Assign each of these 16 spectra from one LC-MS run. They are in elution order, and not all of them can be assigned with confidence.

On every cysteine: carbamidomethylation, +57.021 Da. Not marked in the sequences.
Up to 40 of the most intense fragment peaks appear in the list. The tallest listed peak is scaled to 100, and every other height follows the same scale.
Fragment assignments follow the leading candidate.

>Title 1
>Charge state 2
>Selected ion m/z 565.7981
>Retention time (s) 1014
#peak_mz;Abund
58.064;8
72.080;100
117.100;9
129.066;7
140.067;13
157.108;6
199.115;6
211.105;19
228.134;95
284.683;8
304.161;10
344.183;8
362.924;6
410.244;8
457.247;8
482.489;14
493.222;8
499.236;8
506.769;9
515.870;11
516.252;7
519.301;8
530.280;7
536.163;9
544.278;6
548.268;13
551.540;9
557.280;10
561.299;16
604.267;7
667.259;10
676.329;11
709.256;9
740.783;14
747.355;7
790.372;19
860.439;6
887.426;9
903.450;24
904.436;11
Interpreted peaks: imm. V = 72.080; b2-NH3+ = 211.105; b2+ = 228.134; y9++ = 516.252; y5-NH3+ = 544.278; p-NH3++ = 557.280; y5+ = 561.299; y6+ = 676.329; y7+ = 790.372; y8+ = 903.450
Putative peptide: VQINDGGKEK[Carbamyl]
Estimated confidence: 45%
Close rivals: VQINDGGK[Carbamyl]EK (45%)
Protein match: Large ribosomal subunit protein eL21 (rpl21R, I3R877); Precursor neutral mass: 1129.582 Da

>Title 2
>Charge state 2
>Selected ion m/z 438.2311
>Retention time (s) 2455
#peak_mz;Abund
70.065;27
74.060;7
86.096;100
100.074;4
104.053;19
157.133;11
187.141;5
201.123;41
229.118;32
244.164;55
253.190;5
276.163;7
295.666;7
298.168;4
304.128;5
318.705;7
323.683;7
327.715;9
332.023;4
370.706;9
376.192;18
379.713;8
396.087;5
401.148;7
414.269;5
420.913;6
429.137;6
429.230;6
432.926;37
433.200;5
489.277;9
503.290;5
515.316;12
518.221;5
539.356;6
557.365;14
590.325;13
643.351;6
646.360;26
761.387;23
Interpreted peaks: no ion series assigned
Putative peptide: unidentified
Precursor neutral mass: 874.448 Da

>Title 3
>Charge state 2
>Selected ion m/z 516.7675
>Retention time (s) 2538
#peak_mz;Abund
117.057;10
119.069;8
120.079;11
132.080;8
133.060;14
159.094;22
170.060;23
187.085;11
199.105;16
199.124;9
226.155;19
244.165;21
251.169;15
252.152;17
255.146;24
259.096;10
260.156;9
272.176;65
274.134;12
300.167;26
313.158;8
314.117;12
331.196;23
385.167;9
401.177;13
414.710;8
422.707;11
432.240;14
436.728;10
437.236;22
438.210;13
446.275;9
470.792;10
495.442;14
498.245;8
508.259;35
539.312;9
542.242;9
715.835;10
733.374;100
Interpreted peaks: imm. W = 159.094; y2-H2O+ = 226.155; y2+ = 244.165; a2+ = 272.176; b2+ = 300.167; y3+ = 331.196; y4+ = 432.240; p-NH3++ = 508.259; y7+ = 733.374
Putative peptide: WISDVTSPK
Estimated confidence: 90%
Close rivals: -
Elemental formula: C47H73N11O15; Protein match: NAD(P)/FAD-dependent oxidoreductase (ndh, I3R533); Precursor neutral mass: 1031.520 Da; Peptide ends: one end was not made by the enzyme

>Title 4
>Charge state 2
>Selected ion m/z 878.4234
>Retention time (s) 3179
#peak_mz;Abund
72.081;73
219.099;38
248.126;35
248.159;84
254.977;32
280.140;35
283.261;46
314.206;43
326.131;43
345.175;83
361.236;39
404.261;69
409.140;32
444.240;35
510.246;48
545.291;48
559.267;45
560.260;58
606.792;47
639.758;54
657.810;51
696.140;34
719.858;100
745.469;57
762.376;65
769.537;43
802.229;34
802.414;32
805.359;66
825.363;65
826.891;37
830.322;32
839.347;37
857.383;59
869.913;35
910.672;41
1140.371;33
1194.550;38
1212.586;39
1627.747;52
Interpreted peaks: no ion series assigned
Putative peptide: unknown
Precursor neutral mass: 1754.832 Da

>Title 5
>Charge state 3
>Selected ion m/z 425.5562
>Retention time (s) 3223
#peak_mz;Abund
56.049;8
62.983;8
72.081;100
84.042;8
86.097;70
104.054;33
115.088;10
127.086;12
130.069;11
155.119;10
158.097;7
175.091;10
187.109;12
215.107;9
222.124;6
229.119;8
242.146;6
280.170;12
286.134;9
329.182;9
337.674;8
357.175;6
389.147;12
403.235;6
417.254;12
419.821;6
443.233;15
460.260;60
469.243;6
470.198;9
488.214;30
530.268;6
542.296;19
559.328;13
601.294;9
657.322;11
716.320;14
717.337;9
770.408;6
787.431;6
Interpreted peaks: imm. V = 72.081; imm. L/I = 86.097; imm. M = 104.054; a2+ = 175.091; y4-NH3++ = 222.124; LD internal = 229.119; y5++ = 280.170; AADV internal = 357.175; b4+ = 389.147; y3+ = 403.235; y4-NH3+ = 443.233; y4+ = 460.260; b5-H2O+ = 470.198; b5+ = 488.214; y5-NH3+ = 542.296; y5+ = 559.328; b6+ = 601.294; y6-NH3+ = 657.322; b7+ = 716.320; y7-NH3+ = 770.408; y7+ = 787.431
Putative peptide: MAADVLDVGK[Carbamyl]GR
Estimated confidence: 90%
Close rivals: -
Elemental formula: C52H91N17O18S; Protein match: Large ribosomal subunit protein eL19 (rpl19A, I3R7P1); Precursor neutral mass: 1273.647 Da

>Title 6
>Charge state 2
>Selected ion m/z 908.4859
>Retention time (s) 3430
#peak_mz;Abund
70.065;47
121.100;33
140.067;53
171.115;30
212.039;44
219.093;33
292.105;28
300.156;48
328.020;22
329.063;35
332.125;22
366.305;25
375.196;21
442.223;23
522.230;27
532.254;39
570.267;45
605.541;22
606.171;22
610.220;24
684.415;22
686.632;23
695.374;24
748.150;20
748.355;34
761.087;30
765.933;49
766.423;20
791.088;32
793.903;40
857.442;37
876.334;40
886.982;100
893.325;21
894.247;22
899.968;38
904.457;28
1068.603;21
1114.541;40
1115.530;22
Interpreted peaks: no ion series assigned
Putative peptide: no confident match
Precursor neutral mass: 1814.957 Da

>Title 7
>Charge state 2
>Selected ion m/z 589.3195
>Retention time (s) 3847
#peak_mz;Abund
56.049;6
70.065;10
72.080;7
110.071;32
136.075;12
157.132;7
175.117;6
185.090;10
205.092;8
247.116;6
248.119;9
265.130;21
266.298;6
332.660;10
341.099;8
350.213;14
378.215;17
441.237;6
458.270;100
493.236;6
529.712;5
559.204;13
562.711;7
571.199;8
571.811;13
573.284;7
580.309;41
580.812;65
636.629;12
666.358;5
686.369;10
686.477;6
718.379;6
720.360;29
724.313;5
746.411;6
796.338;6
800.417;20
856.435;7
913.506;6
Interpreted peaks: imm. P = 70.065; imm. V = 72.080; imm. H = 110.071; y1+ = 175.117; PS internal = 185.090; b2-H2O+ = 247.116; b2+ = 265.130; a3+ = 350.213; b3+ = 378.215; y4-NH3+ = 441.237; y4+ = 458.270; p-H2O++ = 580.309; p-NH3++ = 580.812; b6+ = 720.360; y7+ = 800.417; y8+ = 913.506
Putative peptide: [Formyl]-VHLNLDPSVR
Estimated confidence: 40%
Close rivals: another sequence or form (60%)
Precursor neutral mass: 1176.624 Da

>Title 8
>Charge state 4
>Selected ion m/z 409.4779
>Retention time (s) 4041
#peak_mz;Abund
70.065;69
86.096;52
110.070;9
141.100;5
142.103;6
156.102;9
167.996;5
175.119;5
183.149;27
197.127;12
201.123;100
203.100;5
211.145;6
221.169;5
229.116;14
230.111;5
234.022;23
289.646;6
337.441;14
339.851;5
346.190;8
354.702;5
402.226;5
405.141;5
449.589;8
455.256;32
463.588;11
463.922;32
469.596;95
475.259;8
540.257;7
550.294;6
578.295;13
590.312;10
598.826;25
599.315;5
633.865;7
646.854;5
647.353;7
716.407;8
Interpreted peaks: no ion series assigned
Putative peptide: unknown
Precursor neutral mass: 1633.882 Da

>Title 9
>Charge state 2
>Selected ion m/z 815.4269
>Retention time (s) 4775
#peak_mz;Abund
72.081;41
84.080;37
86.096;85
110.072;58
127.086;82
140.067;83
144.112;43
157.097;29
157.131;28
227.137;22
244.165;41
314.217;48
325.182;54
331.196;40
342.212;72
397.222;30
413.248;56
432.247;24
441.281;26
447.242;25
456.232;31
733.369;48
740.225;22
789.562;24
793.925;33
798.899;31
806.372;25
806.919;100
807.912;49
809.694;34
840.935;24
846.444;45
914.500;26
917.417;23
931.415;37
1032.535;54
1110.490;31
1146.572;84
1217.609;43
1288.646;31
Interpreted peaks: imm. V = 72.081; imm. K-NH3 = 84.080; imm. L/I = 86.096; a1+ = 144.112; y2-NH3+ = 227.137; y2+ = 244.165; a3+ = 314.217; b3-NH3+ = 325.182; y3+ = 331.196; b3+ = 342.212; b4+ = 413.248; y4+ = 432.247; y7+ = 733.369; p-NH3++ = 806.919; y8+ = 846.444; y9+ = 1032.535; y10+ = 1146.572; y11+ = 1217.609; y12+ = 1288.646
Putative peptide: K[Carbamyl]GIAANWISDVTSPK
Estimated confidence: 80%
Close rivals: [Carbamyl]-KGIAANWISDVTSPK (10%)
Protein match: NAD(P)/FAD-dependent oxidoreductase (ndh, I3R533); Precursor neutral mass: 1628.839 Da

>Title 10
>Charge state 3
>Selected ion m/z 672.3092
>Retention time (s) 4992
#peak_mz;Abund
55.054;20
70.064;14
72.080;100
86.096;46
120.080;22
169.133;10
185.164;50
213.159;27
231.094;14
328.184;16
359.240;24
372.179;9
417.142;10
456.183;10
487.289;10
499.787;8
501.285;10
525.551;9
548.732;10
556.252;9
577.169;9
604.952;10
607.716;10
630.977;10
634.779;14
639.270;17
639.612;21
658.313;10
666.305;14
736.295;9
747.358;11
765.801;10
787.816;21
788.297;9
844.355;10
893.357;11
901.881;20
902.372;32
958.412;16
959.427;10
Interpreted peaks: imm. P = 70.064; imm. V = 72.080; imm. L/I = 86.096; imm. F = 120.080; a2+ = 185.164; b2+ = 213.159; b3+ = 328.184; y3+ = 359.240; y7+ = 747.358; y14++ = 787.816; y15++ = 844.355; y16-NH3++ = 893.357; y16++ = 901.881; y17++ = 958.412
Putative peptide: VLDLPAEDTFESDADALR + a potassium ion in place of a proton (+37.956 Da) (site open)
Estimated confidence: 40%
Close rivals: another sequence or form (60%)
Precursor neutral mass: 2013.906 Da

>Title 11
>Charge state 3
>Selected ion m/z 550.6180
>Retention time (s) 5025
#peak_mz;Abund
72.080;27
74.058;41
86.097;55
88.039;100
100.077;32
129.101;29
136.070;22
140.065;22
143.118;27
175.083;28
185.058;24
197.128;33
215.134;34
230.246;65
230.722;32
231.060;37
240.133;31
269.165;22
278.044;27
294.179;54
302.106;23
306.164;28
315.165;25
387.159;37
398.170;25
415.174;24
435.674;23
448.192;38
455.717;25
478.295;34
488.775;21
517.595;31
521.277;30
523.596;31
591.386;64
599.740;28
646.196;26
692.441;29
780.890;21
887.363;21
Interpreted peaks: y1++ = 74.058; imm. L/I = 86.097; imm. D = 88.039; y1-H2O+ = 129.101; y2+ = 294.179; b8-NH3++ = 435.674; y4+ = 478.295; y5+ = 591.386; y6+ = 692.441; b8+ = 887.363
Putative peptide: EAK[Carbamyl]DGIDDATLALFK
Estimated confidence: 15%
Close rivals: [Carbamyl]-EAKDGIDDATLALFK (15%); another sequence or form (70%)
Precursor neutral mass: 1648.832 Da

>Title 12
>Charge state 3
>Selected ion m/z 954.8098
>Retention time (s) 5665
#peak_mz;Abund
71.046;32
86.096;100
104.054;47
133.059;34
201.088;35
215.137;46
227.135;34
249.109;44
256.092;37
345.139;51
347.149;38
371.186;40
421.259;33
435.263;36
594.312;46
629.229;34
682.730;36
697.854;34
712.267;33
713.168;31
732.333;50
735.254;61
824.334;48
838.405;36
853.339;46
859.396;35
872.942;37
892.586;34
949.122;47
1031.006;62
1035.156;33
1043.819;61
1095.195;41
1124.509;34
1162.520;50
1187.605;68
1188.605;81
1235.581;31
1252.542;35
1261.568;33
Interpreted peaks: imm. L/I = 86.096; imm. M = 104.054; EAGS internal = 345.139; b4+ = 371.186; y11++ = 594.312; b15++ = 732.333; b9+ = 824.334; b17++ = 838.405; p-NH3+++ = 949.122; y11+ = 1187.605; y11+ M+1 = 1188.605
Putative peptide: GIAEAGSTDPAEVKDVLPGLEMDTVLGR with a sodium ion in place of a proton (+21.982 Da) (unlocalised)
Estimated confidence: 30%
Close rivals: another sequence or form (70%)
Precursor neutral mass: 2861.408 Da

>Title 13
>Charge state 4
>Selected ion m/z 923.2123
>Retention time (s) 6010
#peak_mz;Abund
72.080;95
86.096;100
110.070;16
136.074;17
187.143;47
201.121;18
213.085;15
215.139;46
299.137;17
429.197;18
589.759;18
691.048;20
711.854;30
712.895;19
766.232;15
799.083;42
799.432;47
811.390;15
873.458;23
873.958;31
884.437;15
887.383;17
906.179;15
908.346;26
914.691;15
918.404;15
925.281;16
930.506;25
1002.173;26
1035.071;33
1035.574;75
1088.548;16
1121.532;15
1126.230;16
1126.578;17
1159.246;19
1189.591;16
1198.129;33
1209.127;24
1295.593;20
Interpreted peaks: imm. V = 72.080; imm. L/I = 86.096; imm. H = 110.070; a2+ = 187.143; TV internal = 201.121; PD internal = 213.085; b2+ = 215.139; y15++ = 711.854; y24+++ = 799.083; y18++ = 873.458; y18++ M+1 = 873.958; y21++ = 1035.071; y21++ M+1 = 1035.574; y33+++ = 1126.230; y34+++ = 1159.246; y24++ = 1198.129; b12+ = 1295.593
Putative peptide: ITVDEETGELSVPDNPIIPIIHGDGIGTDVGPAAQK + a sodium ion in place of a proton (+21.982 Da) (site open)
Estimated confidence: 40%
Close rivals: another sequence or form (60%)
Precursor neutral mass: 3688.820 Da

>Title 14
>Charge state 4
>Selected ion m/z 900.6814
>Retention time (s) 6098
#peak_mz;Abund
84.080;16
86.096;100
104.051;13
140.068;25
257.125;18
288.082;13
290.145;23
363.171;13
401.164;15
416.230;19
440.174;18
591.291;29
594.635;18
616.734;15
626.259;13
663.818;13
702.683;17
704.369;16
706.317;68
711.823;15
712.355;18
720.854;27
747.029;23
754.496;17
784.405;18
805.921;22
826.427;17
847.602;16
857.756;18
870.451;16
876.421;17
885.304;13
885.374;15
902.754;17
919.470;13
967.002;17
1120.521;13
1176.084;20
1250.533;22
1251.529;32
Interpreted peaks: imm. L/I = 86.096; imm. M = 104.051; GDD internal = 288.082; y2+ = 290.145; LGDD internal = 401.164; b3+ = 416.230; y5+ = 591.291; y6+ = 706.317; b15++ = 826.427; y8+ = 876.421; b17++ = 919.470; b18-H2O++ = 967.002; y12+ = 1250.533; y12+ M+1 = 1251.529
Putative peptide: IMK[Carbamyl]LFSPGHAEQGLVEGIGDNLGDDSGIDAMVDR
Estimated confidence: 30%
Close rivals: [Carbamyl]-IMKLFSPGHAEQGLVEGIGDNLGDDSGIDAMVDR (5%); another sequence or form (65%)
Precursor neutral mass: 3598.696 Da

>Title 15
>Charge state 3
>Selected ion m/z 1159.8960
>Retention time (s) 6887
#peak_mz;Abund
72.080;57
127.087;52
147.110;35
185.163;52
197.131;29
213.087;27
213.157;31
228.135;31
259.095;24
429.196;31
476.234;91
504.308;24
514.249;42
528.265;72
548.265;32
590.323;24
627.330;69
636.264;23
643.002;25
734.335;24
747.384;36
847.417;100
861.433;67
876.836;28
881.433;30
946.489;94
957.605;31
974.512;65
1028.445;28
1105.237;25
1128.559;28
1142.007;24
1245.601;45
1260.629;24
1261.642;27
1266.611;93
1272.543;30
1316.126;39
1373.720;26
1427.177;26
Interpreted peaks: imm. V = 72.080; y1+ = 147.110; a2+ = 185.163; b2+ = 213.157; LN internal = 228.135; y4+ = 476.234; b5+ = 528.265; b6+ = 627.330; y7+ = 747.384; b8+ = 847.417; y8+ = 861.433; y15++ = 881.433; b9+ = 946.489; y9+ = 974.512; y11+ = 1260.629; y11+ M+1 = 1261.642; y22++ = 1266.611; y23++ = 1316.126; y12+ = 1373.720
Putative peptide: IVADEVGYVPLSEDTQQEMLDK[Carbamyl]LNSAIEEAK
Estimated confidence: 40%
Close rivals: another sequence or form (60%)
Precursor neutral mass: 3476.666 Da

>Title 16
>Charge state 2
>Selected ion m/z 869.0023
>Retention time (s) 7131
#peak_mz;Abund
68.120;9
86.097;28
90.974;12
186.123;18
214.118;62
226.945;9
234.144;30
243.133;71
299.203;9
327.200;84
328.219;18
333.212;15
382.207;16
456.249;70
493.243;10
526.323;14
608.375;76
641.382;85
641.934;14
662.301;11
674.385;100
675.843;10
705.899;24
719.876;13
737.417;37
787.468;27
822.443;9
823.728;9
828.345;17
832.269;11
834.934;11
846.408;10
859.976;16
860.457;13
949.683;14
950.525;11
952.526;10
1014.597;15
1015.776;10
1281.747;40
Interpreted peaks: imm. L/I = 86.097; a2+ = 186.123; b2+ = 214.118; y2+ = 234.144; LE internal = 243.133; a3+ = 299.203; b3+ = 327.200; y3+ = 333.212; PGLN internal = 382.207; b4+ = 456.249; PGLNII internal = 608.375; y12++ = 641.382; y6+ = 674.385; y13++ = 705.899; y7+ = 787.468; b9+ = 950.525; y9+ = 1014.597; y12+ = 1281.747
Putative peptide: [Carbamyl]-GILEPGLNIIPPFVSK
Estimated confidence: 90%
Close rivals: -
Elemental formula: C82H133N19O22; Protein match: Phosphoesterase (hflC, I3R0L7); Precursor neutral mass: 1735.990 Da

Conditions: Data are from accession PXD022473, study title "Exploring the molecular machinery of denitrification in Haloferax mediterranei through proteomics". The sample originates from Haloferax mediterranei ATCC 33500. Sample details: strain: R-4 (ATCC 33500); material: membrane fraction (detergent micelles); genotype: wild type; treatment: anaerobic with 50 mM nitrate (denitrifying); time: 6 days anaerobic incubation; medium: 20% salt water with 0.5% yeast extract; extract: Triton X-100 solubilised membrane proteins; method: reversed-phase peptide LC, positive ESI QTOF, Auto MS/MS. Proteolysis was carried out with trypsin. Ion dissociation was performed by CID.